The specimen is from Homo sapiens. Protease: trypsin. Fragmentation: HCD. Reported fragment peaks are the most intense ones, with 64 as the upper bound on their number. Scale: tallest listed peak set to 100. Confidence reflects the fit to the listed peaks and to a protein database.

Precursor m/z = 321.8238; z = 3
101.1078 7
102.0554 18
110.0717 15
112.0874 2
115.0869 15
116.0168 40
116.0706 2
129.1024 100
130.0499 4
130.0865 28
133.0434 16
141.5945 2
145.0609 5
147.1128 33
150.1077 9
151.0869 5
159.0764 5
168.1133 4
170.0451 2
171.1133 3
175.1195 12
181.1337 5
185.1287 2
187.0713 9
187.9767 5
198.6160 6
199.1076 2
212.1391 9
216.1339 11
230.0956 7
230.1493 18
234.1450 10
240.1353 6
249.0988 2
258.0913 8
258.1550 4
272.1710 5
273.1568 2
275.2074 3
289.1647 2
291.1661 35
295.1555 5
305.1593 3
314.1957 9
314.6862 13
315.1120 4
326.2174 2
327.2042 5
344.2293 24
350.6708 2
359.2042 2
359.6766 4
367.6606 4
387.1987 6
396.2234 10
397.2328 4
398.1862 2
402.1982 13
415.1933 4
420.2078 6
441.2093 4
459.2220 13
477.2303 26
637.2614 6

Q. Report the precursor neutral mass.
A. 962.450 Da, calculated as (m/z − 1.00728) × 3.

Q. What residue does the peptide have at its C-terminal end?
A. Residue: lysine (K).

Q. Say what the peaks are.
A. y1-H2O = 129.1024, y3 = 291.1661, y1 = 147.1128, y1-NH3 = 130.0865, y5 = 477.2303, b2 = 230.1493, Imm-E = 102.0554, Imm-C(cam) = 133.0434, y5-H2O = 459.2220, y4-H2O = 402.1982, y2-H2O = 216.1339, y2 = 234.1450, b2-H2O = 212.1391, a1 = 101.1078, y4 = 420.2078, y6 = 637.2614, b3 = 327.2042, int(PC(cam)G) = 315.1120, y7++ = 367.6606, y3-H2O = 273.1568

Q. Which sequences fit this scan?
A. KTPC(cam)GEGSK
Estimated confidence: 0.99

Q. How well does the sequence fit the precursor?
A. The error is +0.5 ppm, given a calculated m/z of 321.8237.

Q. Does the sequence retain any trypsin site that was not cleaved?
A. 1, located after K1.

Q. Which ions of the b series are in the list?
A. b2 and b3.